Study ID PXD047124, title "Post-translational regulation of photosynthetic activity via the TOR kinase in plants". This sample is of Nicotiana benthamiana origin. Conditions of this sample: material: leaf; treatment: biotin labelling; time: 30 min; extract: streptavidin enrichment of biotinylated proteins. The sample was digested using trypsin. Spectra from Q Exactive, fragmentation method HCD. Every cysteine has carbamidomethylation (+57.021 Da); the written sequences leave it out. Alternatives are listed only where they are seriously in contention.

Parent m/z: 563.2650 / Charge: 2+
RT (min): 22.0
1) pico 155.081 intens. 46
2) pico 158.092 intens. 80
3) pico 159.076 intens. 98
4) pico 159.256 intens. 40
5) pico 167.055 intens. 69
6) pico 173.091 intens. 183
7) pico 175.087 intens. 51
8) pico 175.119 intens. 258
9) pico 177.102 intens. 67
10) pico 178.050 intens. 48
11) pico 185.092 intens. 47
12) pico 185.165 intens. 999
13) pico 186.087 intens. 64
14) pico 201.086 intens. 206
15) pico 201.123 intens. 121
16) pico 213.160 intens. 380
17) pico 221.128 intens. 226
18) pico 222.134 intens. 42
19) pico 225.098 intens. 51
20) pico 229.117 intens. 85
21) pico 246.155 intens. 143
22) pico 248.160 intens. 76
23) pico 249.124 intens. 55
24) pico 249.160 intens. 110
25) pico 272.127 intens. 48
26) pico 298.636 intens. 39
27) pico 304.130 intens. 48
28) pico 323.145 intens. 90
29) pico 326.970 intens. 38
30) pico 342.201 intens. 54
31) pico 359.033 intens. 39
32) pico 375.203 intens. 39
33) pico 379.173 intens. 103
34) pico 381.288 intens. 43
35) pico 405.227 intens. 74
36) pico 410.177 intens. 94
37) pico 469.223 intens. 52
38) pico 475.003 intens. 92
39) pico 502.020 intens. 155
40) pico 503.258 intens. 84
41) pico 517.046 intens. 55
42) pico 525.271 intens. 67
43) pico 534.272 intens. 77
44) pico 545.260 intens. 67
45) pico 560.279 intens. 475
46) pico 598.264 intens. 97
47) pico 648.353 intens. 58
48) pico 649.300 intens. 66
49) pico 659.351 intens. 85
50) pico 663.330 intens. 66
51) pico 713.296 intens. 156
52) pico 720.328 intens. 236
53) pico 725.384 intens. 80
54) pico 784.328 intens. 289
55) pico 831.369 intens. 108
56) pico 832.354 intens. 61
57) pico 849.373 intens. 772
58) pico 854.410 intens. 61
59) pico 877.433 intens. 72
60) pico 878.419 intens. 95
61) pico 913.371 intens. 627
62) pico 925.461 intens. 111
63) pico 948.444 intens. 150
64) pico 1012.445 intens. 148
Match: IVEADEFM[Oxidation]R
P(correct): 99%
Next best: none found
PTMs: oxidation on M8
Formula: C48H76N12O17S
Theoretical neutral mass: 1124.5172 Da
Precursor mass error: -1.6 ppm
Share of listed intensity explained: 50%
Bonds covered: 7 of 8
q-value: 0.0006
Precursor neutral mass: 1124.515 Da
Residues whose order the peaks leave open: F7-M8
Explained peaks:
y1+	175.119
y3+	469.223
y4+	598.264
y5+	713.296
y6+	784.328
y7+	913.371
y8+	1012.445
b2+	213.160
b3+	342.201
y1-NH3+	158.092
y3-CH4SO+	405.227
y6-CH4SO+	720.328
y7-CH4SO+	849.373
y8-CH4SO+	948.444
a2+	185.165